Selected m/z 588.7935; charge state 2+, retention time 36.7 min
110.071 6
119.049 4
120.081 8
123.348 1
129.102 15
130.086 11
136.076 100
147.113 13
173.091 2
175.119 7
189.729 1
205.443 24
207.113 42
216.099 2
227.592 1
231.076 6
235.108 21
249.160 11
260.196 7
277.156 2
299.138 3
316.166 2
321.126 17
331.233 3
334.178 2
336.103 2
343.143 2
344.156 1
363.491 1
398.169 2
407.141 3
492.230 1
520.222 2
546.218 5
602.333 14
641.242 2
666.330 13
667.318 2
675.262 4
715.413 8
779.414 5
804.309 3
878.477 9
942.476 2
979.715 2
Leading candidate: AYYLGM(ox)MALK 55%; else AYYLGMM(ox)ALK 45%
The fragments leave the site open.
From protein: DNA-directed RNA polymerase subunit beta (PF1564, Q8U0M3); Precursor neutral mass: 1175.572 Da
Explained peaks for the leading candidate: 129.102: y1-H2O | 130.086: y1-NH3 | 136.076: Y immonium | 147.113: y1 | 207.113: a2 | 235.108: b2 | 249.160: int(YL-CO) | 260.196: y2 | 277.156: int(YL) | 316.166: int(MAL) | 331.233: y3 | 334.178: int(YLG) | 336.103: int(GM(ox)M) | 398.169: b3 | 407.141: int(GM(ox)MA) | 602.333: y6-CH4SO | 666.330: y6 | 715.413: y7-CH4SO | 779.414: y7 | 878.477: y8-CH4SO | 942.476: y8

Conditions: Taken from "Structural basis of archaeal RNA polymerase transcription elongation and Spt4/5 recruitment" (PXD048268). Organism of origin: Pyrococcus furiosus. Conditions of this sample: material: His-tag affinity eluate from cell lysate; genotype: His-tagged rpoD (RNA polymerase subunit D); treatment: pulldown bait: His-tagged RNA polymerase; time: 12 hours growth; medium: half-strength SME with yeast extract, peptone, pyruvate; setting: 95 °C, anaerobic. Proteolytic enzyme: trypsin. The experiment used Q Exactive HF as its mass spectrometer.